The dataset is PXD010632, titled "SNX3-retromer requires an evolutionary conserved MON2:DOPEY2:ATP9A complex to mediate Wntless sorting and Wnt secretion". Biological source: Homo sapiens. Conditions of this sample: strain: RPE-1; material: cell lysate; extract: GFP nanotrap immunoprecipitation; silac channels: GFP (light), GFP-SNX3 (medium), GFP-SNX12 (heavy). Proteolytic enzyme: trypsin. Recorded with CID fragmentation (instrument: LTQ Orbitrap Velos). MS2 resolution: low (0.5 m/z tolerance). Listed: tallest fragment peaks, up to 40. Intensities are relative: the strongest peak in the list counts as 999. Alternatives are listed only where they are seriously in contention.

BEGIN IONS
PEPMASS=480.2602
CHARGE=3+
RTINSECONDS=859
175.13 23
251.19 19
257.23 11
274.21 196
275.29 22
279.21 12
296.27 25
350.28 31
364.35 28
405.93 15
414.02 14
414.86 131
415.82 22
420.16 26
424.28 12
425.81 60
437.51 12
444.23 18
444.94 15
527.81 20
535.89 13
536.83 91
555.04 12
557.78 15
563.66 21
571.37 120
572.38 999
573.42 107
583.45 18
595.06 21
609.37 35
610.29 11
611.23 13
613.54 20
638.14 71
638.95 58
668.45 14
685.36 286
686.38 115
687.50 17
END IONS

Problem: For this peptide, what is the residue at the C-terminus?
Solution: It is arginine (R).

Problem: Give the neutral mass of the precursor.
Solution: That works out to 1437.759 Da: (m/z − 1.00728) × 3.

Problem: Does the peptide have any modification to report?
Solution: Yes; a SILAC label on K2, a heavy SILAC label on R9 and a heavy SILAC label on R11.

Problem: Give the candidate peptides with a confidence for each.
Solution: YK(+4.03)AEDEVQR(+6.02)ER(+6.02)
How sure: high, 99%

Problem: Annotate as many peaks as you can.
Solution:
- b2, 296.27
- y6^2+, 414.86
- y8-H2O^2+, 527.81
- y8^2+, 536.83
- y9^2+, 572.38

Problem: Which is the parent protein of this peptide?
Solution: Heat shock 70 kDa protein 1A (HSPA1A, P0DMV8), residues 525 to 535.

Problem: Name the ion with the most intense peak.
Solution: The peak at m/z 572.38 is the ion y9^2+, which here means the last 9 residues (AEDEVQRER), charge 2+.

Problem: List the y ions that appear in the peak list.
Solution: y6, y8 and y9.